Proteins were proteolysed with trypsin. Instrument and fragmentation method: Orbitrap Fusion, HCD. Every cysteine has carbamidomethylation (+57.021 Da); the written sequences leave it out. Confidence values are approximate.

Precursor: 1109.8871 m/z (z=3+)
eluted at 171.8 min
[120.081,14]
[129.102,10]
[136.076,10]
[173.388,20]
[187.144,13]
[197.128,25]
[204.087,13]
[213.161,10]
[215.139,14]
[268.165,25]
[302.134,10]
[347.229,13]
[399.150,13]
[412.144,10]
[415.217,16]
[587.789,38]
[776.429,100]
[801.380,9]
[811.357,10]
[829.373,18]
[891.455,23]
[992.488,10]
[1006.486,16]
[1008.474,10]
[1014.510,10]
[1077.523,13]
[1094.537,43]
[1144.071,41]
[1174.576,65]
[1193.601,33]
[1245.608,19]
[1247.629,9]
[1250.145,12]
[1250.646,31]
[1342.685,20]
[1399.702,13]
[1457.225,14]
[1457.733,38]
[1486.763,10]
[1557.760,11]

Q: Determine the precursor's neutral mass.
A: 3326.639 Da, from (m/z − 1.00728) × 3.

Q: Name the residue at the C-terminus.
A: K, that is, lysine.

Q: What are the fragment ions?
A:
mz,ion
347.229,y3 +SLK
776.429,y7
891.455,y8 +D
1006.486,y9 +D
1077.523,y10 +A
1174.576,y11 +P
587.789,y11²⁺
1245.608,y12 +A
1486.763,y15 +AGL
992.488,y19²⁺
1094.537,y21²⁺ +GF
1144.071,y22²⁺ +V
1193.601,y23²⁺ +V
1250.145,y24²⁺ +I
1342.685,y26²⁺ +GQ
1399.702,y27²⁺ +N
1457.225,y28²⁺ +D
215.139,b2 +LT
415.217,b4 +AE
829.373,b8
129.102,y1-H2O
197.128,b2-H2O
268.165,b3-H2O
811.357,b8-H2O
187.144,a2
213.161,IV internal
302.134,TAE internal
399.150,PADD internal
120.081,imm F
1250.646,y24²⁺ iso1
1457.733,y28²⁺ iso1

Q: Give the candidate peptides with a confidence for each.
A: LTAEDNGQIVVGFRPEDAGLAPADDPNAFSLK
P(correct): 99%